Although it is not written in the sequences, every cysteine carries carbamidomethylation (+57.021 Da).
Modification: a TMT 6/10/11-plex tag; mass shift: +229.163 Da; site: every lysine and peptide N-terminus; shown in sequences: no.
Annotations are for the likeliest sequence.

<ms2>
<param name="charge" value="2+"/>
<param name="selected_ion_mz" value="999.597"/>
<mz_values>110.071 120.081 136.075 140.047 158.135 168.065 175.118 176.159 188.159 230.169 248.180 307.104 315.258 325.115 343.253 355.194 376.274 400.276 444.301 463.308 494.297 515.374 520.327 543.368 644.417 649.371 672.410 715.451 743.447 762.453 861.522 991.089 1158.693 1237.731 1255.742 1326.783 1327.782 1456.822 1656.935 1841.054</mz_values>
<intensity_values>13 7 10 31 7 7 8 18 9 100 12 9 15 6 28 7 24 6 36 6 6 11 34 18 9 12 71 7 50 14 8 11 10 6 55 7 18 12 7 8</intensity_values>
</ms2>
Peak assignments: 230.169 = intact tag, 315.258 = a1, 343.253 = b1, 376.274 = y1, 444.301 = b2, 463.308 = y2, 494.297 = PPTVV internal, 515.374 = a3, 520.327 = y3, 543.368 = b3, 644.417 = a4, 649.371 = y4, 672.410 = b4, 715.451 = a5, 743.447 = b5, 762.453 = y5, 861.522 = y6, 991.089 = parent-NH3^2, 1158.693 = y9, 1237.731 = y10-H2O, 1255.742 = y10, 1326.783 = y11
Sequence: LTVEAPPTVVLEGSK (confidence 99%)
Calculated mass: 1997.1814 Da | Share of listed intensity explained: 73% | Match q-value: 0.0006 | Measured neutral mass: 1997.179 Da | Residues whose order the peaks leave open: P7-V9

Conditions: Species of origin: Nematostella vectensis. Sample conditions: material: decellularized mesoglea (extracellular matrix). Proteins were proteolysed with trypsin. Instrument: Q Exactive.